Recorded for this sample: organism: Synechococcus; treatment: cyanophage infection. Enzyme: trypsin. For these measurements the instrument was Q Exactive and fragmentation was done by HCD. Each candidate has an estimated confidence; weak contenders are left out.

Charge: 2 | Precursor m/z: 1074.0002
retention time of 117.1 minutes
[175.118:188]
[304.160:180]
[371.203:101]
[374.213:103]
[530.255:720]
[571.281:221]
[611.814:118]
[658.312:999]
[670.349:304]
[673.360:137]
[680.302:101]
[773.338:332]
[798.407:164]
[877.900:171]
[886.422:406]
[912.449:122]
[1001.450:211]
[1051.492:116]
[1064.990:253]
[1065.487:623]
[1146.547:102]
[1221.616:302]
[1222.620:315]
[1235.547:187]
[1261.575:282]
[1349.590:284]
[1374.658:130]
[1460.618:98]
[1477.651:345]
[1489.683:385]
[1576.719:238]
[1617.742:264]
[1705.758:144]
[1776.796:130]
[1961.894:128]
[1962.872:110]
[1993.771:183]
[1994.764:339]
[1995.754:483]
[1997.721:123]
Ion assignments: 175.118 = y1 | 304.160 = y2 | 371.203 = b3 | 530.255 = y4 | 571.281 = b5 | 658.312 = y6 | 670.349 = b6 | 773.338 = y7 | 798.407 = b7 | 886.422 = y8 | 912.449 = b8 | 1001.450 = y9 | 1064.990 = p-H2O 2+ | 1065.487 = p-NH3 2+ | 1146.547 = b10 | 1235.547 = y11 | 1261.575 = b11 | 1349.590 = y12 | 1374.658 = b12 | 1460.618 = y13-NH3 | 1477.651 = y13 | 1489.683 = b13 | 1576.719 = y14 | 1617.742 = b15 | 1705.758 = y15 | 1776.796 = y16
Shortlist:
* K[Carbamidomethyl]GQAEVQNYADIDGAPEER [50%]
* [Carbamidomethyl]-KGQAEVQNYADIDGAPEER [25%]
The doubt is over which residue is modified.
Measured neutral mass: 2145.986 Da